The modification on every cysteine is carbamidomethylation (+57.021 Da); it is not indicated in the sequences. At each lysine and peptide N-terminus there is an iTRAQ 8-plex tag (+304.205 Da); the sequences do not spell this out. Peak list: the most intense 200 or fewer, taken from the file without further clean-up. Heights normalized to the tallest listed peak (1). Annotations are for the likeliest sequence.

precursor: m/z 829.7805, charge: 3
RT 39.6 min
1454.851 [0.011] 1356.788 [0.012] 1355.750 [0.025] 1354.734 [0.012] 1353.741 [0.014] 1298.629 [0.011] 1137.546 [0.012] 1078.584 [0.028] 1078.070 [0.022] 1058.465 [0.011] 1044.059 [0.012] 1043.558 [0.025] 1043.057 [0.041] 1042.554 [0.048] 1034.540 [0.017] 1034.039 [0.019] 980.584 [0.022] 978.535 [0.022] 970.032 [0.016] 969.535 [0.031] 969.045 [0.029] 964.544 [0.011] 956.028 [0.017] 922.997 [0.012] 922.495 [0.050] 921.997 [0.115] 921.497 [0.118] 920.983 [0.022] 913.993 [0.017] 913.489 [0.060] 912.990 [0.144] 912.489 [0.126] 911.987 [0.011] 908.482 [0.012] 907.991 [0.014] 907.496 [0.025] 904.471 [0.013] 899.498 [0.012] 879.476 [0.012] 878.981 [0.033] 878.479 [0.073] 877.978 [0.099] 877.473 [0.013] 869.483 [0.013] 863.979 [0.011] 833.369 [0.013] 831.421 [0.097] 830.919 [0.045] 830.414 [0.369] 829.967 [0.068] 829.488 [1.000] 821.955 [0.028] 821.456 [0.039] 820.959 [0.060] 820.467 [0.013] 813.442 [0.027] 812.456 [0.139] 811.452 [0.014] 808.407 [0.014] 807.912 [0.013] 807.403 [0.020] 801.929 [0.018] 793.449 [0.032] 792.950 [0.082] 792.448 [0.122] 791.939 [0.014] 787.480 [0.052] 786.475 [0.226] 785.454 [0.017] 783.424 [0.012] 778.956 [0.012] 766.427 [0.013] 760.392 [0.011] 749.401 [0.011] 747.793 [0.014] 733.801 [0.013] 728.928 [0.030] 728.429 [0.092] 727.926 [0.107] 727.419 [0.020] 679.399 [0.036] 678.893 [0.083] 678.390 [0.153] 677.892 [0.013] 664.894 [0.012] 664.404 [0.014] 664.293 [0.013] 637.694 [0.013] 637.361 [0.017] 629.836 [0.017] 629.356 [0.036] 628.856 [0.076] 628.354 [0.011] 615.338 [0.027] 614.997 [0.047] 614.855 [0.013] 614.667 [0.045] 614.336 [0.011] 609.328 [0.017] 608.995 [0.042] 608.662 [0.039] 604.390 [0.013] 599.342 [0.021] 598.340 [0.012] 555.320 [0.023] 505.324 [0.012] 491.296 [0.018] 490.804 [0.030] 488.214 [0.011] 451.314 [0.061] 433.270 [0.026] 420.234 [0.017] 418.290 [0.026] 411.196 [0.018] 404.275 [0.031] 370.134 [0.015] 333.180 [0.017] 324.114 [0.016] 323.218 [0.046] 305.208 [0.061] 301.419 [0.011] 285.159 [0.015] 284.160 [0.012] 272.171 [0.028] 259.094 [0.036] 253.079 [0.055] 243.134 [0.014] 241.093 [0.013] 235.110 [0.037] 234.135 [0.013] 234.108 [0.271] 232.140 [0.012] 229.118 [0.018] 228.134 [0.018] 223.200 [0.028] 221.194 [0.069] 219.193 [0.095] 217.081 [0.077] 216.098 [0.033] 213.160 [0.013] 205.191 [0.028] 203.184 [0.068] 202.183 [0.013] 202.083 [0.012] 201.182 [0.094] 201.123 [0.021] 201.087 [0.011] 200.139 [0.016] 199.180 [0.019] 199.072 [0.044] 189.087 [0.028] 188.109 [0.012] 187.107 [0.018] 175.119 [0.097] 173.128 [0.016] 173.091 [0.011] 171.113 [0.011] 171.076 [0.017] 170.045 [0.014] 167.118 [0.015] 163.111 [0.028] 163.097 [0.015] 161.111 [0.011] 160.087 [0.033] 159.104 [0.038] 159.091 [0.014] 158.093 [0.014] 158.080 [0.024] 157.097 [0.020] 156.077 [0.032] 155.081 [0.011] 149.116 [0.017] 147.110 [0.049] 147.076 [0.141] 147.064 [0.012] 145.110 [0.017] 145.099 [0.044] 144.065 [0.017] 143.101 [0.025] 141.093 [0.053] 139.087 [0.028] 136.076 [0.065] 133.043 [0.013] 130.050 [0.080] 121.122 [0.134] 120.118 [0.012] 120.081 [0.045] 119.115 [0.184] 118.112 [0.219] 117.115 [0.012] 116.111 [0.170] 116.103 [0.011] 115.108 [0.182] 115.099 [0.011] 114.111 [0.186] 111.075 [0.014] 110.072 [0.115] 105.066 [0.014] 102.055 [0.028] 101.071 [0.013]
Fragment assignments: 147.08 y1+; 234.11 y2+; 333.18 y3+; 433.27 b1+; 980.58 b3+; 490.80 b3++; 555.32 b4++; 628.86 b5++; 678.39 b6++; 1454.85 b7+; 727.93 b7++; 792.45 b8++; 820.96 b9++; 877.98 b10++; 921.50 b11++; 1042.55 b13++; 1078.07 b14++; 130.05 y1-NH3+; 216.10 y2-H2O+; 217.08 y2-NH3+; 812.46 b9-NH3++; 912.49 b11-H2O++; 969.54 b12-NH3++; 1034.04 b13-NH3++; 171.11 internal AV; 173.09 internal EA-CO; 173.13 internal SI-CO; 187.11 internal VS; 201.09 internal EA; 201.12 internal SI; 202.08 internal NS; 229.12 internal VE; 243.13 internal IE; 101.07 imm(Q); 102.06 imm(E); 114.11 reporter; 115.11 reporter; 116.10 reporter; 116.11 reporter; 117.12 reporter; 118.11 reporter; 119.12 reporter; 120.12 reporter; 121.12 reporter; 235.11 y2+ isotope; 629.36 b5++ isotope; 678.89 b6++ isotope; 679.40 b6++ 2nd isotope; 728.43 b7++ isotope; 728.93 b7++ 2nd isotope; 792.95 b8++ isotope; 793.45 b8++ 2nd isotope; 821.46 b9++ isotope; 821.96 b9++ 2nd isotope; 878.48 b10++ isotope; 878.98 b10++ 2nd isotope; 879.48 b10++ 3rd isotope; 912.99 b11-H2O++ isotope; 913.49 b11-H2O++ 2nd isotope; 913.99 b11-H2O++ 3rd isotope; 922.00 b11++ isotope; 922.50 b11++ 2nd isotope; 923.00 b11++ 3rd isotope; 970.03 b12-NH3++ isotope; 1034.54 b13-NH3++ isotope; 1043.06 b13++ isotope; 1043.56 b13++ 2nd isotope; 1044.06 b13++ 3rd isotope
First choice: QKDEFVVEGNSIEAVSQ
Estimated confidence: confident
Other possibilities: none
PTMs: only the fixed ones
Elemental formula: C94[13C]14H175N27[15N]2O37
Calculated monoisotopic mass: 2486.3114 Da
Precursor error: +3.3 ppm
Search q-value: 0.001
Precursor neutral mass: 2486.320 Da
Peptide ends: one end was not made by the enzyme
Order not shown by the fragments: K2-D3, I12-E13

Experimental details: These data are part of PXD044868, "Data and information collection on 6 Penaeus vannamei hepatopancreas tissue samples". The sample was obtained from Penaeus vannamei. The proteins had been digested by trypsin. MS instrument: Q Exactive HF.